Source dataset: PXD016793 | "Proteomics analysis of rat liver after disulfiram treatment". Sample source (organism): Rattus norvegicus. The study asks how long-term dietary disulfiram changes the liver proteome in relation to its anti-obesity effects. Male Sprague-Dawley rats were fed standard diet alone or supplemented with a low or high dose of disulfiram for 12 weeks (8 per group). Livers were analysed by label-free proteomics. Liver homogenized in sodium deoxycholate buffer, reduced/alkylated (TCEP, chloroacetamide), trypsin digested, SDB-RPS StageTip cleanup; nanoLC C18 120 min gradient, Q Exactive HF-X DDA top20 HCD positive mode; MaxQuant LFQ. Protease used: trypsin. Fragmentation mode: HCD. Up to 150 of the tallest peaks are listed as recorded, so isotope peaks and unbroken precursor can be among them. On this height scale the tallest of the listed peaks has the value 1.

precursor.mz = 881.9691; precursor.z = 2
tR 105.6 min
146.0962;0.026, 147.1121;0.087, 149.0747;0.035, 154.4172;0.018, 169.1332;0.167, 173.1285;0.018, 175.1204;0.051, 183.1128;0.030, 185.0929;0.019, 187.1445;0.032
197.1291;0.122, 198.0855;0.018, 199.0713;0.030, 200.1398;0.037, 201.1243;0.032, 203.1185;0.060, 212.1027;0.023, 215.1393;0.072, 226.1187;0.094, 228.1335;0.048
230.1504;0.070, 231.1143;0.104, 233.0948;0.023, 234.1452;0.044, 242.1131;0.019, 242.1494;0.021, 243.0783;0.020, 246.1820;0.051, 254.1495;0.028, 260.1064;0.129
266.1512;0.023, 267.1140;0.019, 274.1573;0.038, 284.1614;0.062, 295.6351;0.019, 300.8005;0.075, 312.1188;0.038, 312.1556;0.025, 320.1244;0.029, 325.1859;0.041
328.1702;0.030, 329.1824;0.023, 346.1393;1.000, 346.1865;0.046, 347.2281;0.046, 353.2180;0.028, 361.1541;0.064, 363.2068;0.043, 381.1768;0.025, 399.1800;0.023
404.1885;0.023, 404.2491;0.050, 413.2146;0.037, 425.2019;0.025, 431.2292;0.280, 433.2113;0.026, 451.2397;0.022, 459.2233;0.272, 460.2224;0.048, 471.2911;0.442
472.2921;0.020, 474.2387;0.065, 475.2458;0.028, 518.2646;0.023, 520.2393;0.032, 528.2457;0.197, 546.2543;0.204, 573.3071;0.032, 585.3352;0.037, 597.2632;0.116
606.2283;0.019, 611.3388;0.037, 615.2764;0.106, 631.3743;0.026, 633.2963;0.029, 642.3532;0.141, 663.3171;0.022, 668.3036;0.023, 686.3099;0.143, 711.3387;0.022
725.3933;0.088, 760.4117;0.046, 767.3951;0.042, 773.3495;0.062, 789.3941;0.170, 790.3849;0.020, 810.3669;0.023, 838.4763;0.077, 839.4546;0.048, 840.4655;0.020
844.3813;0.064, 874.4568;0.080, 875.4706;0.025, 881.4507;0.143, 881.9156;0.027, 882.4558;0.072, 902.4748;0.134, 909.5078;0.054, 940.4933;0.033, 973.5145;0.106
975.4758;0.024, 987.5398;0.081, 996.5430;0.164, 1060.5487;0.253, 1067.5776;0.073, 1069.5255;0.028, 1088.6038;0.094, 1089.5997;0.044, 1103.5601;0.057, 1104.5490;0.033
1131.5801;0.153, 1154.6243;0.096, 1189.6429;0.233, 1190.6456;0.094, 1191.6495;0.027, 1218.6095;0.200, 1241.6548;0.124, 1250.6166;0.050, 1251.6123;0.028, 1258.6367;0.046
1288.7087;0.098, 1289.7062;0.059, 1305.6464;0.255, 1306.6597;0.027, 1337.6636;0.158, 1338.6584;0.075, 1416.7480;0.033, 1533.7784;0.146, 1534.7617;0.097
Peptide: TKPVSFYTDITYLSK
Est. probability: 0.90
Modified residues: none
Molecular formula: C83H127N17O25
Mass error: +2.7 ppm
Matched intensity: 11%
Backbone bonds with an ion: 10 of 14
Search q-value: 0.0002
Protein match: Alanine--glyoxylate aminotransferase (Agxt, P09139)
Residues: 257-271
Organism: Rattus norvegicus
Interpreted peaks:
mz,ion
147.1121,y1
230.1504,b2
234.1452,y2
347.2281,y3
611.3388,y5
642.3532,b6-H2O
767.3951,y13^2
839.4546,y7
840.4655,y7 iso1
940.4933,y8
1103.5601,y9
1250.6166,y10
1251.6123,y10 iso1
1337.6636,y11
1338.6584,y11 iso1
1533.7784,y13
Probable co-eluting peptide: LTMQVTTLNENLGTVK (2+, m/z 881.47): b2 215.1393, y2 246.1820, y4 404.2491, b4 474.2387, b5 573.3071, y6 631.3743, y8 874.4568, y9 987.5398, y11 1189.6429, y12 1288.7087